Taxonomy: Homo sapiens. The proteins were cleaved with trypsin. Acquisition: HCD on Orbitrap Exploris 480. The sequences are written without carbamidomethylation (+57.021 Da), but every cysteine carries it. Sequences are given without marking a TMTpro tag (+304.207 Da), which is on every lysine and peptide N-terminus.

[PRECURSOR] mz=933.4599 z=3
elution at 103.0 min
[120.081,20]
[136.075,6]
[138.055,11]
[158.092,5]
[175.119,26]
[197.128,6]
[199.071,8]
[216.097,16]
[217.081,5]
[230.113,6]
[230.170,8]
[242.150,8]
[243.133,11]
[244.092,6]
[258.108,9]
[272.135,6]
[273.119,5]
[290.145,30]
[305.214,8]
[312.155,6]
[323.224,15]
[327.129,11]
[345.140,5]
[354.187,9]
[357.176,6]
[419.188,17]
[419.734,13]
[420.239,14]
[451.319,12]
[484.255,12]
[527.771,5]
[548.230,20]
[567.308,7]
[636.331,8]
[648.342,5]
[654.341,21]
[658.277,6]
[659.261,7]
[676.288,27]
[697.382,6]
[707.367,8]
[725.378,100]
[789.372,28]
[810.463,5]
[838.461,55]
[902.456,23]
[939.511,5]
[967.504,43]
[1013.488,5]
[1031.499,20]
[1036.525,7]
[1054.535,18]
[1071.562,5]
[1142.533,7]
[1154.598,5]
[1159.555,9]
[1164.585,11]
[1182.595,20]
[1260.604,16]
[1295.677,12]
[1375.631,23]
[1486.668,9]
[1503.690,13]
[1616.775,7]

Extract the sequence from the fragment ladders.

The precursor at m/z 933.4599 with charge 3+ has a neutral mass of 2797.358 Da.

y series, read from the C-terminus, beginning at water plus a proton (19.018):
y1 175.119: +156.101 = R
y2 290.145: +115.026 = tentatively D
y3 419.188: +129.043 = E
y4 548.230: +129.042 = E
y5 676.288: +128.058 = Q
y6 789.372: +113.084 = L/I
y7 902.456: +113.084 = L/I
y8 1031.499: +129.043 = E
y9 1159.555: +128.056 = Q
y10 1260.604: +101.049 = T
y11 1375.631: +115.027 = D
y12 1503.690: +128.059 = Q
y13 1616.775: +113.085 = L/I
How far from the last y ion to MH+? 1181.59 = a stretch of undetermined residues

b ions read from the N-terminal end; the starting point is a proton (1.007):
b1 420.239: +419.232 = D with the terminal +304.21
b2 567.308: +147.069 = F
b3 654.341: +87.033 = S
b4 725.378: +71.037 = A
b5 838.461: +113.083 = L/I
b6 967.504: +129.043 = E
b7 1054.535: +87.031 = S
b8 1182.595: +128.060 = Q
b9 1295.677: +113.082 = L/I

That gives DFSALESQLQDTQELLQEE[115.026 Da]R; these steps do not settle the rest. Mass does not tell L from I, so L stands for either.

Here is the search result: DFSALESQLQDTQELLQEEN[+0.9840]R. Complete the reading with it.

The gap of 115.026 is N[+0.9840], calculated 115.027.
Calculated mass 2797.358 Da; observed 2797.358 Da.

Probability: 0.99
Annotated peaks: 175.12 [y(1)]; 290.15 [y(2)]; 419.19 [y(3)]; 548.23 [y(4)]; 676.29 [y(5)]; 789.37 [y(6)]; 902.46 [y(7)]; 1031.50 [y(8)]; 1159.56 [y(9)]; 1260.60 [y(10)]; 1375.63 [y(11)]; 1503.69 [y(12)]; 1616.78 [y(13)]; 420.24 [b(1)]; 567.31 [b(2)]; 654.34 [b(3)]; 725.38 [b(4)]; 838.46 [b(5)]; 967.50 [b(6)]; 1054.54 [b(7)]; 1182.60 [b(8)]; 1295.68 [b(9)]; 158.09 [y(1)-NH3]; 272.14 [y(2)-H2O]; 273.12 [y(2)-NH3]; 658.28 [y(5)-H2O]; 659.26 [y(5)-NH3]; 1013.49 [y(8)-H2O]; 1142.53 [y(9)-NH3]; 1486.67 [y(12)-NH3]; 636.33 [b(3)-H2O]; 707.37 [b(4)-H2O]; 1036.53 [b(7)-H2O]; 1164.59 [b(8)-H2O]; 697.38 [a(4)]; 810.46 [a(5)]; 939.51 [a(6)]; 1154.60 [a(8)]; 199.07 [internal ES-H2O]; 216.10 [internal SQ]; 217.08 [internal ES]; 230.11 [internal TQ]; 242.15 [internal QL]; 243.13 [internal LE]; 244.09 [internal QD]; 258.11 [internal QE]; 327.13 [internal ESQ-H2O]; 345.14 [internal ESQ]; 357.18 [internal LQD]; 120.08 [imm F]; 305.21 [intact tag]